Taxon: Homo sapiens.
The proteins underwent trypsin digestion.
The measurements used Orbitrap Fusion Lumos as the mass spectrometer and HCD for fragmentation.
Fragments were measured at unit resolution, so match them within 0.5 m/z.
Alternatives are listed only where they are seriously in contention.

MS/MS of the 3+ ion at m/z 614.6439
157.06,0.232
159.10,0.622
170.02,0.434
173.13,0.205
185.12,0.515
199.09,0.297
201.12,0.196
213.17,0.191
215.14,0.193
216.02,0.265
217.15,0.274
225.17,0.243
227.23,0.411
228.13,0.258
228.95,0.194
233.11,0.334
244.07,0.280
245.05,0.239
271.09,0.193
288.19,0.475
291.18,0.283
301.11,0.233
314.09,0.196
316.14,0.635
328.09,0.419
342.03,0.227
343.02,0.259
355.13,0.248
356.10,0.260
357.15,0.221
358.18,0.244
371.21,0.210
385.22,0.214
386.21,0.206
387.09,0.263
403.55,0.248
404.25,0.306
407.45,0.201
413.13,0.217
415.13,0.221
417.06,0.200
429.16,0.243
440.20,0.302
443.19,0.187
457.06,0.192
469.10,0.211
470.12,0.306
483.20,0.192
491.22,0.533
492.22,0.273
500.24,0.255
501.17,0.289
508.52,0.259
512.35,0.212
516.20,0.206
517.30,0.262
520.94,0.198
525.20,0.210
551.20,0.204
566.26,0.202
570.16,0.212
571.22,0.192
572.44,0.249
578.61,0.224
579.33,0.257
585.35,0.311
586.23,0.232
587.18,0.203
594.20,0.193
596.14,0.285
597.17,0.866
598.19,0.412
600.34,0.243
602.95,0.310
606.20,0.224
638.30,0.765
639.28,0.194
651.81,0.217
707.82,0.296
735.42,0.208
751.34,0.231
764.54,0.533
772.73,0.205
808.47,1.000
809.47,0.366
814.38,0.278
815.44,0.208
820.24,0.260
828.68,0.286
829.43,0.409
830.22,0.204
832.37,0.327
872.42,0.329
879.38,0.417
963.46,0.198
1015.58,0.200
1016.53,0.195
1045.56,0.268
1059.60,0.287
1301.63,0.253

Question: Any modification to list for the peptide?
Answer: Negative.

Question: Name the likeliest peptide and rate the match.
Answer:
1) SPASLTMSGMAGLFSISGK, probability 0.99

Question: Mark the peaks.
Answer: 291.18 y3; 404.25 y4; 491.22 y5; 638.30 y6; 751.34 y7; 808.47 y8; 879.38 y9; 440.20 y9^2+; 829.43 y17^2+; 185.12 b2; 832.37 b9; 963.46 b10; 602.95 b13^2+; 814.38 b9-H2O; 157.06 a2; 639.28 y6 13C; 809.47 y8 13C

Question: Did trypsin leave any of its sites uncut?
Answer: There are none.